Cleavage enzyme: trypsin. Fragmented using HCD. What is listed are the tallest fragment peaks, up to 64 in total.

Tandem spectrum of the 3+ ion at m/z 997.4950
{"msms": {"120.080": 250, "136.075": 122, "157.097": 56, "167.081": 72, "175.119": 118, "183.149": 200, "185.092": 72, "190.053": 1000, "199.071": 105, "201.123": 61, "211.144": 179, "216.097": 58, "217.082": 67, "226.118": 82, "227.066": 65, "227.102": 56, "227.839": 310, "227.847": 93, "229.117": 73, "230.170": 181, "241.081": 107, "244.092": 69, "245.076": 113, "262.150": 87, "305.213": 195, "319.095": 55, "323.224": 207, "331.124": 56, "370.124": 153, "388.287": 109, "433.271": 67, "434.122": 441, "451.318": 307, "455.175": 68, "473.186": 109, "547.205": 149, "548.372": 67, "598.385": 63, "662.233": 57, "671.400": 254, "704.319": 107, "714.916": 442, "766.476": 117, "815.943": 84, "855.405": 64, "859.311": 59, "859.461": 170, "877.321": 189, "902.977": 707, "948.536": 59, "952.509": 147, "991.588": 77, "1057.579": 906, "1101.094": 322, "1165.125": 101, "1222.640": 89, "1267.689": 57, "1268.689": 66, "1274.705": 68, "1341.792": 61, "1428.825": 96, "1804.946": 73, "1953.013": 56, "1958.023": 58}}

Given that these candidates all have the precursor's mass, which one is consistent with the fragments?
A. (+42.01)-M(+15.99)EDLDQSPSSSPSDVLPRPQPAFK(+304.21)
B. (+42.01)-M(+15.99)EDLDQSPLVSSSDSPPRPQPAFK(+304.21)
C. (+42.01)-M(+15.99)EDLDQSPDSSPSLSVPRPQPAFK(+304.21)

Choice B, (+42.01)-M(+15.99)EDLDQSPLVSSSDSPPRPQPAFK(+304.21). Counting the matched b and y ions gives 14 for A, 23 for B and 14 for C.

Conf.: high
Fragment ions: immonium F at 120.080; int. SP-CO at 157.097; int. SP-H2O at 167.081; int. PL-CO at 183.149; int. SP at 185.092; b1 at 190.053; int. DL-CO at 201.123; int. PL at 211.144; int. QS at 216.097; int. ED-CO at 217.082; int. PQ at 226.118; int. ED-H2O at 227.066; int. DL at 229.117; int. DQ at 244.092; int. ED at 245.076; cleaved tag at 305.213; b2 at 319.095; int. DQS at 331.124; b3-CH4SO at 370.124; b3 at 434.122; y1 at 451.318; int. EDLD at 473.186; b4 at 547.205; y2 at 598.385; b5 at 662.233; y9++ at 671.400; y10++ at 714.916; y4 at 766.476; y12++ at 815.943; b7-H2O at 859.311; y13++ at 859.461; b7 at 877.321; y14++ at 902.977; y15++ at 952.509; y6 at 991.588; y17++ at 1057.579; y18++ at 1101.094; y19++ at 1165.125; y20++ at 1222.640; y9 at 1341.792; y10 at 1428.825; y14 at 1804.946